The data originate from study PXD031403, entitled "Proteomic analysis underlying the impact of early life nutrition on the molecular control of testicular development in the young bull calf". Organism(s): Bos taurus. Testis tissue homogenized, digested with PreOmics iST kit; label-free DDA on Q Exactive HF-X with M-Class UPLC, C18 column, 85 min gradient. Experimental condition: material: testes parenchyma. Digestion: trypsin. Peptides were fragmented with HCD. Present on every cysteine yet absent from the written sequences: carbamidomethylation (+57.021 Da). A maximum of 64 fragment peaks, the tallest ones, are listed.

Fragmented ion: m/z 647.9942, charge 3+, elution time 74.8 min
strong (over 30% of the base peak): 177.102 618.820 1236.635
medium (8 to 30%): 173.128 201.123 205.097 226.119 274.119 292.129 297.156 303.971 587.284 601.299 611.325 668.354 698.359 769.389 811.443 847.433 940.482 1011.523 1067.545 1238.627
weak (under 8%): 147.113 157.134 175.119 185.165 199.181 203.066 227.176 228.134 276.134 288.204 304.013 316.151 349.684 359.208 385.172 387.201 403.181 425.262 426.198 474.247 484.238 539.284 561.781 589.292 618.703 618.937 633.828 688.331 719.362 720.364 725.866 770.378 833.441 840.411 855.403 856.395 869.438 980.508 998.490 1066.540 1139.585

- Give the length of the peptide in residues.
  18 residues long.

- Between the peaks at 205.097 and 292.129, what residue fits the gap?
  The residue matching the gap of 87.032 is serine (S), residue mass 87.032.

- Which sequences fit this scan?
  GFSLSDVPQAEISGEHLR
Assignment confidence: secure, 99%

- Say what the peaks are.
  175.119 -> y1 +R, 288.204 -> y2 +L, 425.262 -> y3 +H, 611.325 -> y5 +GE, 698.359 -> y6 +S, 349.684 -> y6^2+, 811.443 -> y7 +I, 940.482 -> y8 +E, 1011.523 -> y9 +A, 1139.585 -> y10 +Q, 1236.635 -> y11 +P, 618.820 -> y11^2+, 668.354 -> y12^2+ +V, 725.866 -> y13^2+ +D, 769.389 -> y14^2+ +S, 869.438 -> y16^2+ +SL, 205.097 -> b2 +GF, 292.129 -> b3 +S, 561.781 -> y10-NH3^2+, 274.119 -> b3-H2O, 387.201 -> b4-H2O, 688.331 -> b7-H2O, 177.102 -> a2, 173.128 -> SL-CO internal, 201.123 -> SL internal, 203.066 -> SD internal, 226.119 -> PQ internal, 297.156 -> PQA internal, 316.151 -> LSD internal, 403.181 -> SLSD internal, 426.198 -> PQAE internal, 539.284 -> PQAEI internal

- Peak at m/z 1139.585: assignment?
  m/z 1139.585: y10, the last 10 residues (QAEISGEHLR), charge 1+.